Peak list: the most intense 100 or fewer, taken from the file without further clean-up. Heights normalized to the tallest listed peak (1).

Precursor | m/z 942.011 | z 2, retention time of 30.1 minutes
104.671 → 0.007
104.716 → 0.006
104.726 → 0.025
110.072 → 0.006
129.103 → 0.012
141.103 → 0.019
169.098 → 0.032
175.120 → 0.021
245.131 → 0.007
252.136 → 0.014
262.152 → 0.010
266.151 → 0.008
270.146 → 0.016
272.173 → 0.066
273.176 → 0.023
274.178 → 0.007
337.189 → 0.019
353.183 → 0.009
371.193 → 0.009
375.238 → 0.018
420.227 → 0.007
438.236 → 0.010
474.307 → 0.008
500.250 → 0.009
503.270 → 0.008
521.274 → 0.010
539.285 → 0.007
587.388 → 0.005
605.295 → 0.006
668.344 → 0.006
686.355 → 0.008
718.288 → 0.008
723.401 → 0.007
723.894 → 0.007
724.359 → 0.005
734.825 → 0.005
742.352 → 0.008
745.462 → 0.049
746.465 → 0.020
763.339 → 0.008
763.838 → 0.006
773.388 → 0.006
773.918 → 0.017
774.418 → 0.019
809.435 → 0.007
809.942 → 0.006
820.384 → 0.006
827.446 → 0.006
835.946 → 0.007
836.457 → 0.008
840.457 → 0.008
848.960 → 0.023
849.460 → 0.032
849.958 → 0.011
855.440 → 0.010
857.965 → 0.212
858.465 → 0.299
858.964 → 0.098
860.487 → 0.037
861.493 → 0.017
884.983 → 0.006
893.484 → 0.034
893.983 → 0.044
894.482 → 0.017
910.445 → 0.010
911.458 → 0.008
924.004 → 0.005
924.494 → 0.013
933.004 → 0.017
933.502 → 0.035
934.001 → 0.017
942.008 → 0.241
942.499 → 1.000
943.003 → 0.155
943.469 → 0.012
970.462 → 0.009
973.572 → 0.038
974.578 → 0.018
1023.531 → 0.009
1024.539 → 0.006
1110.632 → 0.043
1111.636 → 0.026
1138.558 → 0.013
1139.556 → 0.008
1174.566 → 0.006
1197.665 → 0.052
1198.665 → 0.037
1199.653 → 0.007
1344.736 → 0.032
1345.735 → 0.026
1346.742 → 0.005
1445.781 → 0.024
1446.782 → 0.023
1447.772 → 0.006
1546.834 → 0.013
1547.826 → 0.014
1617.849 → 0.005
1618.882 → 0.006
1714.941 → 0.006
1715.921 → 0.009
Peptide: PAPATTFSHLDGTLVLSR, very strong, 99%
Modified residues: none
Chemical formula: C84H135N23O26
Theoretical neutral mass: 1881.9949 Da
Explained intensity: 56%
Backbone bonds with an ion: 16 of 17
Taxon: Nitratidesulfovibrio vulgaris
Cleavage: one end was not made by the enzyme
Residues whose order the peaks leave open: G12-T13
Peak annotations: imm(H) at 110.07, a2 at 141.10, b2 at 169.10, y1 at 175.12, internal PAT-H2O at 252.14, y2 at 262.15, b3 at 266.15, internal PAT at 270.15, b4 at 337.19, internal PATT at 371.19, y3 at 375.24, b5-H2O at 420.23, b5 at 438.24, y4 at 474.31, b10-H2O 2+ at 503.27, b6-H2O at 521.27, b6 at 539.29, y5 at 587.39, internal PATTFS at 605.30, b7-H2O at 668.34, b7 at 686.36, y13 2+ at 723.40, y7 at 745.46, y7 13C at 746.47, b8 at 773.39, y14 2+ at 773.92, y14 2+ 13C at 774.42, y15 2+ at 809.44, y15 2+ 13C at 809.94, y16-H2O 2+ at 848.96, y16-H2O 2+ 13C at 849.46, y16-H2O 2+ 13C2 at 849.96, y16 2+ at 857.97, y16 2+ 13C at 858.47, y16 2+ 13C2 at 858.96, y8 at 860.49, y8 13C at 861.49, y17 2+ at 893.48, y17 2+ 13C at 893.98, y17 2+ 13C2 at 894.48, b9 at 910.45, p-H2O 2+ at 933.00, p-NH3 2+ at 933.50, p-NH3 2+ 13C at 934.00, p 2+ at 942.01, y9 at 973.57, y9 13C at 974.58, b10 at 1023.53, b10 13C at 1024.54, y10 at 1110.63, y10 13C at 1111.64, b11 at 1138.56, b11 13C at 1139.56, y11 at 1197.67, y11 13C at 1198.67, y12 at 1344.74, y12 13C at 1345.74, y12 13C2 at 1346.74, y13 at 1445.78, y13 13C at 1446.78, y14 at 1546.83, y14 13C at 1547.83

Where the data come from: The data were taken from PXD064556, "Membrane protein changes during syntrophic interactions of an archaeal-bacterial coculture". The study's record names Nitratidesulfovibrio vulgaris str. Hildenborough and Methanococcus maripaludis S2. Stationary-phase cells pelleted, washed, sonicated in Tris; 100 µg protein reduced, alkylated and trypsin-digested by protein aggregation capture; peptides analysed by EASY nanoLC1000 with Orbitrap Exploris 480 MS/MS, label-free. Experimental condition: material: whole cells; medium: CCMA medium, anaerobic, 37 °C; time: stationary phase. Protein digestion was performed with trypsin. Acquisition: HCD on Orbitrap Exploris 480.